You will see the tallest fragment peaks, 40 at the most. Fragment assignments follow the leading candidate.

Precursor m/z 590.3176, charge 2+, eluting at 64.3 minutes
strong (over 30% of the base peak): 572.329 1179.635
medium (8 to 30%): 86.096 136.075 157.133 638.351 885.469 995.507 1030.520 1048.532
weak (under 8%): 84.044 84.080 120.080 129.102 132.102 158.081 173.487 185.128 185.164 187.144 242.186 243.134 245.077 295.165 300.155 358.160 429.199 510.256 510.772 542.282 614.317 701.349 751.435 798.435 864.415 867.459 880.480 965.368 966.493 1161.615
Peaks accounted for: b(9) at 1048.532, y(8) at 995.507, immonium Y at 136.075, a(2) at 157.133, immonium L/I at 86.096, b(8) at 885.469, b(9)-H2O at 1030.520, y(5) at 638.351, b(2) at 185.128, y(1) at 132.102, y(6) at 751.435, b(3) at 300.155, y(7) at 880.480, y(2) at 295.165, DE internal at 245.077, b(5) at 542.282, b(8)-H2O at 867.459, b(4) at 429.199, b(7) at 798.435, immonium K-NH3 at 84.080, LDE internal at 358.160, LK internal at 242.186, y(4) at 510.256, immonium E-H2O at 84.044, EL internal at 243.134
Sequence: ALDELKQSYL
Confidence: very strong
Next best: -
Modifications: none | Theoretical neutral mass: 1178.6183 Da | Precursor error: +2.0 ppm | Matched intensity: 52% | Cleavages seen: 8 of 9 | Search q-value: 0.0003 | From protein: Nesprin-2 (SYNE2, Q8WXH0) | Location: 5225-5234 | Organism: Homo sapiens | Neutral mass: 1178.621 Da | Residues the ladder does not order: A1-L2

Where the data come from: The sample derives from Homo sapiens. Sample details: run type: fraction series; strain: SK-N-MC expressing HLA-A*02:01; material: cells; health: Ewing sarcoma; treatment: untreated; extract: HLA class I peptides (bb7.2 immunoprecipitation); fraction: 1. Protease digestion: not performed. Mass spectrometer used: Orbitrap Fusion.